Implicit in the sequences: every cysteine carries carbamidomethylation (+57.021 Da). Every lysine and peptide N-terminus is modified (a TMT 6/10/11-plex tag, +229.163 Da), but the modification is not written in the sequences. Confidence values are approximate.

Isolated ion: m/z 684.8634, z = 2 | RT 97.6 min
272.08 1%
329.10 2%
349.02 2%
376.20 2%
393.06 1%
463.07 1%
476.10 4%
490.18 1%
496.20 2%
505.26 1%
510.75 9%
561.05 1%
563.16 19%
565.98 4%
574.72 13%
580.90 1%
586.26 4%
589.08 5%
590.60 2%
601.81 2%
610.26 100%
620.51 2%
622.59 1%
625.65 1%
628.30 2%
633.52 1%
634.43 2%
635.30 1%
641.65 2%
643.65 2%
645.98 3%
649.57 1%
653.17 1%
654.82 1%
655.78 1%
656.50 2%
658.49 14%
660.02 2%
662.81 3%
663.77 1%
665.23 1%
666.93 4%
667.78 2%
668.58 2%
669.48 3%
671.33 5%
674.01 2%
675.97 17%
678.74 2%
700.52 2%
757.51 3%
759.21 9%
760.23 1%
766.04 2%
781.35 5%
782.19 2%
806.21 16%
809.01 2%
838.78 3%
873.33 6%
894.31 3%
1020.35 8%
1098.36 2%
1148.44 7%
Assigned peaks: 496.20 = y(4) | 610.26 = y(5) | 806.21 = y(7) | 563.16 = b(3) | 759.21 = b(5) | 873.33 = b(6) | 1020.35 = b(7) | 1148.44 = b(8) | 675.97 = precursor-18^2 | 760.23 = b(5) M+1
Shortlist:
1) YGLPVNFQAM: 99%
Calculated mass: 1367.7110 Da; Precursor error: +0.9 ppm; Cleavages seen: 5 of 9; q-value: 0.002; Protein: V-type proton ATPase subunit C 1 (Atp6v1c1, Q9Z1G3); Neutral mass: 1367.712 Da; Specificity: one end was not made by the enzyme; Order taken from the database: Y1-L3, P4-V5, A9-M10

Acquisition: The sample originates from Mus musculus. The protein sample was treated with trypsin for digestion. The data were collected using CID fragmentation. Fragments were measured at unit resolution, so match them within 0.5 m/z.